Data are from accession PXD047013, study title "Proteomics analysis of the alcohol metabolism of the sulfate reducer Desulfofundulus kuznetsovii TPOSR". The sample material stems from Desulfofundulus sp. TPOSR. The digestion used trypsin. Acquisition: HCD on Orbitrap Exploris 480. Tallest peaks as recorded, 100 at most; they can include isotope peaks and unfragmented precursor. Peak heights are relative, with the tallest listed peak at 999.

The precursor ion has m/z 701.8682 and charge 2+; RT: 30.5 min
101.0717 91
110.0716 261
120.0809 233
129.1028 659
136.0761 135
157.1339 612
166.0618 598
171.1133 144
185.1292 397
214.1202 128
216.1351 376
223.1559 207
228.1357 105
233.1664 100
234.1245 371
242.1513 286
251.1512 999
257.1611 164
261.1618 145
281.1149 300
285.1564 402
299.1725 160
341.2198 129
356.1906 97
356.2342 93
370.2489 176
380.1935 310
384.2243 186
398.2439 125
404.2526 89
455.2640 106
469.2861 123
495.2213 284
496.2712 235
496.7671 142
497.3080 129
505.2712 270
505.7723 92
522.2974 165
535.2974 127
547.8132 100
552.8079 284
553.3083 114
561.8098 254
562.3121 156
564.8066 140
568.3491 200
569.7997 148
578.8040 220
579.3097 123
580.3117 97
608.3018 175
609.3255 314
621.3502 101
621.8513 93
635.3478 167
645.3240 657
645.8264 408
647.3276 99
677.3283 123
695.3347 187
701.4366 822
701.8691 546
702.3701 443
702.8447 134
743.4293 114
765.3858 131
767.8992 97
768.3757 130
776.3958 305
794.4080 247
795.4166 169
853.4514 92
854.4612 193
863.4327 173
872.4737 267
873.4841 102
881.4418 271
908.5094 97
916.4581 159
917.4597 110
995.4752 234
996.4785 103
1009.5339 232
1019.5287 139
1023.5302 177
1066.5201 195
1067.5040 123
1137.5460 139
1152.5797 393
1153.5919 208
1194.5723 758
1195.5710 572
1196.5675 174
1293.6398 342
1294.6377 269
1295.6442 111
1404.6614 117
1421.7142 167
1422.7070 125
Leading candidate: IHEDLSVSKLFD
Confidence: 99%
Alternatives: n/a
Modified residues: none; Molecular formula: C63H99N15O21; Calculated mass: 1401.7140 Da; Precursor mass error: +5.6 ppm; Bonds covered: 11 of 11; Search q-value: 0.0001; Order not fixed by the main ion series: none
Fragment annotation:
110.0716  imm. H
120.0809  imm. F
223.1559  a2
251.1512  b2
281.1149  y2
380.1935  b3
495.2213  b4
496.2712  b9-H2O²⁺
505.2712  b9²⁺
505.7723  b9²⁺+i
522.2974  y4
552.8079  b10-H2O²⁺
553.3083  b10-H2O²⁺+i
561.8098  b10²⁺
562.3121  b10²⁺+i
580.3117  a5
608.3018  b5
609.3255  y5
635.3478  b11²⁺
645.3240  y11²⁺
645.8264  y11²⁺+i
677.3283  b6-H2O
695.3347  b6
701.8691  parent²⁺
702.3701  parent²⁺+i
776.3958  b7-H2O
794.4080  b7
795.4166  b7+i
863.4327  b8-H2O
881.4418  b8
908.5094  y8
1009.5339  b9
1023.5302  y9
1152.5797  y10
1153.5919  y10+i
Likely co-fragmented peptide: LAGGVAVIQVGAATETEMKEK (3+), giving b2 185.1292, b3 242.1513, b4 299.1725, b5 398.2439, y3 404.2526, b7 568.3491, y6 765.3858, y8 995.4752, y10 1137.5460, y11 1194.5723, y12 1293.6398